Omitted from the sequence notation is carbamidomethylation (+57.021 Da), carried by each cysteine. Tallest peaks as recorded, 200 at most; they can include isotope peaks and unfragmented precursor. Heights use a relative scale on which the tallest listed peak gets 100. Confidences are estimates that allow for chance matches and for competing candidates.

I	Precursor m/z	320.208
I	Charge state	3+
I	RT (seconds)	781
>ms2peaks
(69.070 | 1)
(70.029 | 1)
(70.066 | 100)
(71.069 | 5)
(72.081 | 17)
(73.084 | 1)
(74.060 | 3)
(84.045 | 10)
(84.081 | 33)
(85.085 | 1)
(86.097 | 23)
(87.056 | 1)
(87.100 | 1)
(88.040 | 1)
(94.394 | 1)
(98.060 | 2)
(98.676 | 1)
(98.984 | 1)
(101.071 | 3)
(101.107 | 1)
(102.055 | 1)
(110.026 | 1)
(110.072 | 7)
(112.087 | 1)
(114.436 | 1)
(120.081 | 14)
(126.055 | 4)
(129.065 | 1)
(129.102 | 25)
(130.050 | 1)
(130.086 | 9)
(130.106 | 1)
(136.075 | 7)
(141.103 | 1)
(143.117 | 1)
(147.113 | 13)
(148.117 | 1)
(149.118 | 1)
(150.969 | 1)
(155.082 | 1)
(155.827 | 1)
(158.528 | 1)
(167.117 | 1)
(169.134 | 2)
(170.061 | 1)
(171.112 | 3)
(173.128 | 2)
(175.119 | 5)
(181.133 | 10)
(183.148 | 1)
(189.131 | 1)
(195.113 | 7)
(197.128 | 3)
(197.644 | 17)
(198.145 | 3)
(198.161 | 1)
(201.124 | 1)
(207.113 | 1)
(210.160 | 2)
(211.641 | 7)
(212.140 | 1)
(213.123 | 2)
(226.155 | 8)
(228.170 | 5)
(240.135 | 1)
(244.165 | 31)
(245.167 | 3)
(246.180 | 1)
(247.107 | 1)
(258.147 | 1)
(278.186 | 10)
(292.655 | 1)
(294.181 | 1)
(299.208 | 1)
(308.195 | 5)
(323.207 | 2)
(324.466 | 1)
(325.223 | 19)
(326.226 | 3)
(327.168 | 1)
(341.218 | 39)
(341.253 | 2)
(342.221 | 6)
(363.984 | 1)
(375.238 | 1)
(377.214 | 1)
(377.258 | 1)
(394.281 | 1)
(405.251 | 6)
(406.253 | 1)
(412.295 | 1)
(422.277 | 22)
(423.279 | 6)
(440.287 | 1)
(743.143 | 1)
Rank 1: KVPPPVPPK (confidence 99%)
Modifications: none
Formula: C47H79N11O10
Protein match: Protein 4.1 homolog,Cytoskeletal protein 4.1,Band 4.1-like protein 1,Band 4.1-like protein 2,Protein 4.1,Band 4.1-like protein 3 (MEDL_32026, A0A8S3SC82)
Location: 1676-1684
Protein's organism: Mytilus edulis
Peak identities: y1 at 147.113, y1++ at 74.060, y2 at 244.165, y3 at 341.218, y3++ at 171.112, y4 at 440.287, b2 at 228.170, b3 at 325.223, b4 at 422.277, b4++ at 211.641, y1-H2O at 129.102, y1-NH3 at 130.086, y2-H2O at 226.155, y3-H2O at 323.207, b2-H2O at 210.160, b3-NH3 at 308.195, b4-NH3 at 405.251, a1 at 101.107, a4 at 394.281, int PP-CO at 167.117, int VP-CO at 169.134, int PP at 195.113, int VP at 197.128, int VPP at 294.181, Imm-P at 70.066, Imm-V at 72.081, Imm-K-NH3 at 84.081, Imm-P iso1 at 71.069, Imm-V iso1 at 73.084, Imm-K-NH3 iso1 at 85.085, y1-H2O iso1 at 130.106, y1 iso1 at 148.117, b4++ iso1 at 212.140, y2 iso1 at 245.167, b3 iso1 at 326.226, y3 iso1 at 342.221, b4-NH3 iso1 at 406.253, b4 iso1 at 423.279

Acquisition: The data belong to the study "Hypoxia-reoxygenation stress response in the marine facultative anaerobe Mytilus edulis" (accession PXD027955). The material is from Mytilus edulis. Sample conditions: material: digestive gland mitochondria; extract: phosphoprotein enrichment; treatment: normoxic control. enzyme=trypsin. The mass spectrometer was Q Exactive.